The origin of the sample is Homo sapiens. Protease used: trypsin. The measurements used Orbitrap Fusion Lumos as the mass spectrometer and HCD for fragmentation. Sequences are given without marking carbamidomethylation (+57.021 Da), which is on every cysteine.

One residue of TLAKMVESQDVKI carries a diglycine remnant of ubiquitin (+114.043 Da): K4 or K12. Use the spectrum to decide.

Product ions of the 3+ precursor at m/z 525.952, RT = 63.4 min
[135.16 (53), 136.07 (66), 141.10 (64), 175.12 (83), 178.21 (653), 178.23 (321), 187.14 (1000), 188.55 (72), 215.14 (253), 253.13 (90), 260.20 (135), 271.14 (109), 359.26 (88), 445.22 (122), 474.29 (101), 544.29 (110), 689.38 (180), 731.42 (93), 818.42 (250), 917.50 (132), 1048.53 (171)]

The answer is K4, corresponding to TLAK[+114.0429]MVESQDVKI. When tested against y_6 at 689.38, y_7 at 818.42 and y_9 at 1048.53, the placement at K4 holds and the placement at K12 does not.

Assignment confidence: high
Fragment assignments: y_2 = 260.20, y_3 = 359.26, y_4 = 474.29, y_6 = 689.38, y_7 = 818.42, y_8 = 917.50, y_9 = 1048.53, b_2 = 215.14, a_2 = 187.14, AK[+114.0429]M internal = 445.22, AK[+114.0429]MV internal = 544.29